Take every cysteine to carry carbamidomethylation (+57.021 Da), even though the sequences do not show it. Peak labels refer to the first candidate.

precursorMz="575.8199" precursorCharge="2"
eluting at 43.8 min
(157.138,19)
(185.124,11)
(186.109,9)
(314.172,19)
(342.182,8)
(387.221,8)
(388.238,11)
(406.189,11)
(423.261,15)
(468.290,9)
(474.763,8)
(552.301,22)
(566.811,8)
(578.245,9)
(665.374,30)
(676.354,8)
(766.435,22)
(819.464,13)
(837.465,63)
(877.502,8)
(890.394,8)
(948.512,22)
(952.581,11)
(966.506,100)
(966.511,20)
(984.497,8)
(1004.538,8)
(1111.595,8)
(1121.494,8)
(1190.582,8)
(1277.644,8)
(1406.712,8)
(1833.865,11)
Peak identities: y3 423.261; y4 552.301; y5 665.374; y6 766.435; y7 837.465; y8 966.511; b3 314.172; b9 1004.538; y7-18 819.464; y8-18 948.512; y8-18^2 474.763; prec-18^2 566.811
Peptide call: ALEATIEYIK - very strong
Calculated monoisotopic mass: 1149.6281 Da
Precursor mass error: -2.5 ppm
Intensity explained: 47%
Protein match: Talin-2 (Tln2, Q71LX4)
Taxon: Mus musculus

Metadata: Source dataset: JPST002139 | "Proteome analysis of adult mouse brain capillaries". The sample was prepared from Mus musculus. The study sets up a method to isolate brain capillaries from a single mouse brain for proteomic analysis of the blood-brain barrier. This deposit holds the adult mouse data: brain capillary fractions and whole brain lysates, later compared with neonatal capillary fractions. For digestion, trypsin was used. The instrument was TripleTOF 5600.